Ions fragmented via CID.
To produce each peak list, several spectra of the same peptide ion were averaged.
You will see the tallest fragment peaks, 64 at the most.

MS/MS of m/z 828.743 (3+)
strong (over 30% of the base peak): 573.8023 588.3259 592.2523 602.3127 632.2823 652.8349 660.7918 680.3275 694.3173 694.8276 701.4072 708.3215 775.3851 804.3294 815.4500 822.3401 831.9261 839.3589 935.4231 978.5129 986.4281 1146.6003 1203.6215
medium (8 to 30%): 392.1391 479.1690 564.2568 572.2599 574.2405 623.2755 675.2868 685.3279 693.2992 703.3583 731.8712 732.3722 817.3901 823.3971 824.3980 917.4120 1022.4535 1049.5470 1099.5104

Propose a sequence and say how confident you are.
FDESLTEISGTTGPAYNIDNLVK
Conf.: high

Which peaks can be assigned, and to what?
573.8023  y10++
815.4500  y7+
602.3127  y11++
775.3851  y15++
1146.6003  y10+
935.4231  b8+
822.3401  b7+
978.5129  y8+
652.8349  y12++
588.3259  y5+
701.4072  y6+
592.2523  b5+
1203.6215  y11+
804.3294  b7-H2O+
831.9261  y16++
693.2992  b6+
917.4120  b8-H2O+
732.3722  y14++ 13C
574.2405  b5-H2O+
731.8712  y14++
675.2868  b6-H2O+
1022.4535  b9+
1049.5470  y9+
392.1391  b3+
479.1690  b4+
564.2568  a5+
703.3583  y13++

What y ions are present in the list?
y5, y6, y7, y8, y9, y10, y11, y12, y13, y14, y15 and y16.

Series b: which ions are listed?
b3, b4, b5, b6, b7, b8 and b9.